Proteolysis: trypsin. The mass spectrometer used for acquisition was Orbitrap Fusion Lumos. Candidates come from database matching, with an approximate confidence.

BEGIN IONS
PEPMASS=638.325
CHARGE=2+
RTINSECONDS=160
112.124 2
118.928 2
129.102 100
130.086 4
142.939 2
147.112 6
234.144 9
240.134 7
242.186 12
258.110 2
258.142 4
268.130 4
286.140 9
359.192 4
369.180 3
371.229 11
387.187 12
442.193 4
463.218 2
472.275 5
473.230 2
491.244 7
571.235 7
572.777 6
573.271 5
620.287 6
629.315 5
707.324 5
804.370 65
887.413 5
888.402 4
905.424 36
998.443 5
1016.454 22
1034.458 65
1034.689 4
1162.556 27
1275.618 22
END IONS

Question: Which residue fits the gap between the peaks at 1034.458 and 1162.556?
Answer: Taking the difference yields 128.098, in agreement with lysine (K), residue mass 128.095.

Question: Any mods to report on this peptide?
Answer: No reportable modification.

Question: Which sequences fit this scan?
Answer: {"IKETPSEQESK": "99%"}

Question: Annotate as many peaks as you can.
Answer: 147.112 [y1], 234.144 [y2], 491.244 [y4], 620.287 [y5], 707.324 [y6], 804.370 [y7], 905.424 [y8], 1034.458 [y9], 1162.556 [y10], 242.186 [b2], 371.229 [b3], 472.275 [b4], 129.102 [y1-H2O], 130.086 [y1-NH3], 473.230 [y4-H2O], 887.413 [y8-H2O], 888.402 [y8-NH3], 1016.454 [y9-H2O], 572.777 [y10-H2O^2], 573.271 [y10-NH3^2], 629.315 [prec-H2O^2], 258.110 [int EQ], 268.130 [int TPS-H2O], 286.140 [int TPS], 359.192 [int KET], 442.193 [int PSEQ], 571.235 [int PSEQE]

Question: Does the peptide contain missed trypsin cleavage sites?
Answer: 1; cleavage was missed after K2.

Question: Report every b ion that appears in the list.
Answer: b2, b3 and b4.

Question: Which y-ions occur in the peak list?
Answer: y1, y2, y4, y5, y6, y7, y8, y9 and y10.

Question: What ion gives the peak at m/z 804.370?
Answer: The annotation at m/z 804.370 is y7, which stands for the last 7 residues (PSEQESK), charge 1+.